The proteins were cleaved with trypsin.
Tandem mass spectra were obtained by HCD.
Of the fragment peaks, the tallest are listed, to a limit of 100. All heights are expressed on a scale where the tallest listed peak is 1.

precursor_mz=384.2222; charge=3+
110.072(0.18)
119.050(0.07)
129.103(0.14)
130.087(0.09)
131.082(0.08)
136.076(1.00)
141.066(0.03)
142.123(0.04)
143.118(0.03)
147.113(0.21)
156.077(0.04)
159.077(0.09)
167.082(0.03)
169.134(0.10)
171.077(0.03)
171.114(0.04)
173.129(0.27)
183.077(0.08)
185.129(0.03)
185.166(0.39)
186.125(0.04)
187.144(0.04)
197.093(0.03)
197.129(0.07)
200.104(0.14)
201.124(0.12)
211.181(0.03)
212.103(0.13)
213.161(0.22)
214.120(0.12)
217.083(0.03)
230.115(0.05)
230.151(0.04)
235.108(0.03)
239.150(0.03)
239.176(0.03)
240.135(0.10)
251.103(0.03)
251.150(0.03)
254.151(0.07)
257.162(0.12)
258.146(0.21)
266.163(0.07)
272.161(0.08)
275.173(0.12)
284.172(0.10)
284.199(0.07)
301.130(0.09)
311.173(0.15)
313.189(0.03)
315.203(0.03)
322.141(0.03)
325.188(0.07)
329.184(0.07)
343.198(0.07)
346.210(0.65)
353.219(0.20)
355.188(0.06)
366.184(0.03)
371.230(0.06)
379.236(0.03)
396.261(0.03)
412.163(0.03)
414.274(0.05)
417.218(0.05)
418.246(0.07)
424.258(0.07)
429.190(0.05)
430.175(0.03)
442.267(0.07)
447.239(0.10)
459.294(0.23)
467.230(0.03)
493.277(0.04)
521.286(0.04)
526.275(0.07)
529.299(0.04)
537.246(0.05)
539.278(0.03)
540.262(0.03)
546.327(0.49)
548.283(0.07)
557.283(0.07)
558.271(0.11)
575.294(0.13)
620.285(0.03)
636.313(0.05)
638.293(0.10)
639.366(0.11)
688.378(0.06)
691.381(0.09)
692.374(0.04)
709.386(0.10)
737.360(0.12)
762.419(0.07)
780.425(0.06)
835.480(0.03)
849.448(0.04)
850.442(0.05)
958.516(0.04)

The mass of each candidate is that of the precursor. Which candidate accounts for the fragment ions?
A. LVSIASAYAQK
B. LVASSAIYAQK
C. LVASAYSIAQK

Choose C, LVASAYSIAQK. Matches (b and y ions) = 4 for A, 8 for B and 12 for C.

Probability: 0.99
Ions assigned:
y1+	147.113
y2+	275.173
y3+	346.210
y4+	459.294
y4++	230.151
y5+	546.327
y6+	709.386
y7+	780.425
b2+	213.161
b3+	284.199
b4+	371.230
b5+	442.267
y1-H2O+	129.103
y1-NH3+	130.087
y2-H2O+	257.162
y2-NH3+	258.146
y3-NH3+	329.184
y5-NH3+	529.299
y6-H2O+	691.381
y7-H2O+	762.419
y8-H2O+	849.448
y8-NH3+	850.442
b4-H2O+	353.219
b5-H2O+	424.258
a2+	185.166
a5+	414.274
int(AS-CO)	131.082
int(AS-H2O)	141.066
int(VA-CO)	143.118
int(AS)	159.077
int(VA)	171.114
int(SI-CO)	173.129
int(IA)	185.129
int(AQ)	200.104
int(SI)	201.124
int(ASA-H2O)	212.103
int(ASA)	230.115
int(AY)	235.108
int(YS)	251.103
int(SIA-H2O)	254.151
int(SIA)	272.161
int(IAQ)	313.189
int(SAY)	322.141
Y immonium	136.076